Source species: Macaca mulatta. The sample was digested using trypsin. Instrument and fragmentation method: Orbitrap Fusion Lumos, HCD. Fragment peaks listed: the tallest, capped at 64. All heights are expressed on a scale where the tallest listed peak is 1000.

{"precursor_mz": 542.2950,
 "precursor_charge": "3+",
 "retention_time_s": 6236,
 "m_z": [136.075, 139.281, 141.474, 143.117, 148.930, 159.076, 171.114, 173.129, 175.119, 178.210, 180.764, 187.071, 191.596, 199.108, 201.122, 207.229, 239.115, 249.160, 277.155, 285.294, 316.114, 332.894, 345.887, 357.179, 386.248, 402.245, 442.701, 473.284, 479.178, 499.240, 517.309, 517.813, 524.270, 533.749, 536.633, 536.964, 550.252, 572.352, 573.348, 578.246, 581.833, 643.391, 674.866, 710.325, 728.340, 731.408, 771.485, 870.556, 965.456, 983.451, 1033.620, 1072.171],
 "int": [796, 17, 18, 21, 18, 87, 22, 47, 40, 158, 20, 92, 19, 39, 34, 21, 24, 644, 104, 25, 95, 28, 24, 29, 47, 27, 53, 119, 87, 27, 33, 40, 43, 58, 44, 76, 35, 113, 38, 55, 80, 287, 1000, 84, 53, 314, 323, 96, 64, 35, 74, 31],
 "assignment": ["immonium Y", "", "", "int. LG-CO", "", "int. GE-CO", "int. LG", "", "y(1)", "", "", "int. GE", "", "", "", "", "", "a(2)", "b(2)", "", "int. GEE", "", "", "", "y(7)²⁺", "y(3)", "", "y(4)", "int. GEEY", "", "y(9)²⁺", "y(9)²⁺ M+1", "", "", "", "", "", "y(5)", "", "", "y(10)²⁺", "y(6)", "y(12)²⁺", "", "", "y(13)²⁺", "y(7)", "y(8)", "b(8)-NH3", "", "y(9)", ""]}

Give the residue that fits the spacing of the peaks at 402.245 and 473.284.
The distance between the peaks is 71.039, which fits the residue mass of alanine (A), 71.037.

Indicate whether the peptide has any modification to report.
No, none.

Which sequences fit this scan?
YLGEEYVKAVANLR
Conf.: 0.99
Competing matches: -

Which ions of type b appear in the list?
b2.

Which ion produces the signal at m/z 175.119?
The identity of the m/z 175.119 peak is y(1): the last residue (R), charge 1+.

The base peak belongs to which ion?
The annotation at m/z 674.866 is y(12)²⁺, which stands for the last 12 residues (GEEYVKAVANLR), charge 2+.